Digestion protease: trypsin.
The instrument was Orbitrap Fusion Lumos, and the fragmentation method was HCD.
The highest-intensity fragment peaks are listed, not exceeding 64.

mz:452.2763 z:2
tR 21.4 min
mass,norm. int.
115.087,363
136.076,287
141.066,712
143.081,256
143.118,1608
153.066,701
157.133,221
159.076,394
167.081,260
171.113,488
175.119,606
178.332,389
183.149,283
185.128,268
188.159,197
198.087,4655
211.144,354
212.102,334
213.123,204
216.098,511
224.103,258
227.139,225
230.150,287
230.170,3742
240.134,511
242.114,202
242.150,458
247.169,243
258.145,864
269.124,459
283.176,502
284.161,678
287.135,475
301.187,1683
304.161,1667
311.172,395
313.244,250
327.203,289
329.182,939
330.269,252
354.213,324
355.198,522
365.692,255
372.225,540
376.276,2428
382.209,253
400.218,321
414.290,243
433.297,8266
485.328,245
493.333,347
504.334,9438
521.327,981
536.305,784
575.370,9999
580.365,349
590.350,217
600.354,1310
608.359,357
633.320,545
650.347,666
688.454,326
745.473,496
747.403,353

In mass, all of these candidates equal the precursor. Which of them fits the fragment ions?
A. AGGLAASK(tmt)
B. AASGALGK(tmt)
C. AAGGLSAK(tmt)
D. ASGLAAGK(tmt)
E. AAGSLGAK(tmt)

D fits best. Ion matches (b and y): 1 for A, 4 for B, 2 for C, 10 for D and 5 for E.

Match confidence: 0.99
Peak labels:
115.09 int(AA-CO)
141.07 b2-H2O
143.08 int(AA)
143.12 int(GL-CO)
157.13 int(LA-CO)
159.08 b2
171.11 int(GL)
185.13 int(LA)
198.09 b3-H2O
216.10 b3
230.17 cleaved tag
240.13 int(SGL-H2O)
242.15 int(GLA)
258.15 int(SGL)
301.19 a4
311.17 b4-H2O
329.18 b4
372.23 a5
376.28 y1
382.21 b5-H2O
400.22 b5
433.30 y2
504.33 y3
575.37 y4
688.45 y5
745.47 y6